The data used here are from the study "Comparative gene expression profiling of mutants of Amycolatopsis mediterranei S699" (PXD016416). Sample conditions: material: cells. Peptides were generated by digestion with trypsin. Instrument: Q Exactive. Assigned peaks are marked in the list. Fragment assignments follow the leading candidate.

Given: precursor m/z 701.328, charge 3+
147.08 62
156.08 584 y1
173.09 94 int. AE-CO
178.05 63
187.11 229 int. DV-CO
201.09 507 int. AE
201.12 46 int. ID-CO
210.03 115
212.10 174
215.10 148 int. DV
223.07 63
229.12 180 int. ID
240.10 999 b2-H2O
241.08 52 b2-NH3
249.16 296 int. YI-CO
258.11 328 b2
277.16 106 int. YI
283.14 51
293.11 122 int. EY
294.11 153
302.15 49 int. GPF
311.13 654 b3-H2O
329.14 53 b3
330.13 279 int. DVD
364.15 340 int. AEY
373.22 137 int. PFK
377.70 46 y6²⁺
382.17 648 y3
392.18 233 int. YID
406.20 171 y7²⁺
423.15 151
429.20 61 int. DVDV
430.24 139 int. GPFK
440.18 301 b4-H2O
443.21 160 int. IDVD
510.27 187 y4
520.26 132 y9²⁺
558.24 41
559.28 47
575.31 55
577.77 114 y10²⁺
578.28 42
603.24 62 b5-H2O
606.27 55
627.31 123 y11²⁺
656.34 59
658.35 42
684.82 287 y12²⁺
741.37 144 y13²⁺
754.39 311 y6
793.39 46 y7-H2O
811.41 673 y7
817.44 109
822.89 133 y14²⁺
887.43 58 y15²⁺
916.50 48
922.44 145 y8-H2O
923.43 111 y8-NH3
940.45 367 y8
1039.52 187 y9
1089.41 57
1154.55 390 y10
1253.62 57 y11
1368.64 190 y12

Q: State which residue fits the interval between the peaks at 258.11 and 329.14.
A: The two peaks differ by 71.03; this matches alanine (A), residue mass 71.04.

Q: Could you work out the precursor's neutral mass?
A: The m/z less the proton mass (1.00728), all multiplied by 3, is 2100.962 Da.

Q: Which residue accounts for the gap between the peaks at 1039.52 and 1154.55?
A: Subtraction gives 115.03, which matches the residue mass of aspartate (D) (115.03).

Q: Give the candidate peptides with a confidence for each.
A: {"EQAEYIDVDVEGPFKPEH": "very strong"}

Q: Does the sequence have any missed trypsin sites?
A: The peptide contains none.

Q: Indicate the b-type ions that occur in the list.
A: b2 and b3.